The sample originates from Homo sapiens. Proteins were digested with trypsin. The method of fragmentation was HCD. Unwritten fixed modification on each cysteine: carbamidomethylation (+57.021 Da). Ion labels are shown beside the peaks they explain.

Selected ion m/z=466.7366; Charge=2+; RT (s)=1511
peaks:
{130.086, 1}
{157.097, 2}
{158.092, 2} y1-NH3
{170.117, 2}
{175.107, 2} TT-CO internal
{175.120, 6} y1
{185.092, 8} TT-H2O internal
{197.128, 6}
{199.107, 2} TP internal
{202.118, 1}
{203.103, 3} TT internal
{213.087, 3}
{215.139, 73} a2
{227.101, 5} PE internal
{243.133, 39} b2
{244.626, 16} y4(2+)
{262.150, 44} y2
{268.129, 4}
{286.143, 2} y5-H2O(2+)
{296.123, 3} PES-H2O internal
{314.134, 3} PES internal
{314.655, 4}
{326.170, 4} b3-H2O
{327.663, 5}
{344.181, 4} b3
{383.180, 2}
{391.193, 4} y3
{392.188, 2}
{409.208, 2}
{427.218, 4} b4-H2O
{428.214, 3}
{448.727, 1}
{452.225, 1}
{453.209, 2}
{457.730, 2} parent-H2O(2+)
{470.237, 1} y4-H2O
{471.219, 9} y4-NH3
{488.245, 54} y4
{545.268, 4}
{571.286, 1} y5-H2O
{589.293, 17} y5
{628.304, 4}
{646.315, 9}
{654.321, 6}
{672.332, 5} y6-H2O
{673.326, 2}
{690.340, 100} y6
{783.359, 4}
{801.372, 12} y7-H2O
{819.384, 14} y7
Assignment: IETTPESR
Confidence in the match: 99%
Modified residues: none | Elemental formula: C38H65N11O16 | Theoretical neutral mass: 931.4611 Da | Error: -2.6 ppm | From protein: Vascular cell adhesion protein 1 (VCAM1, P19320) | Order taken from the database: none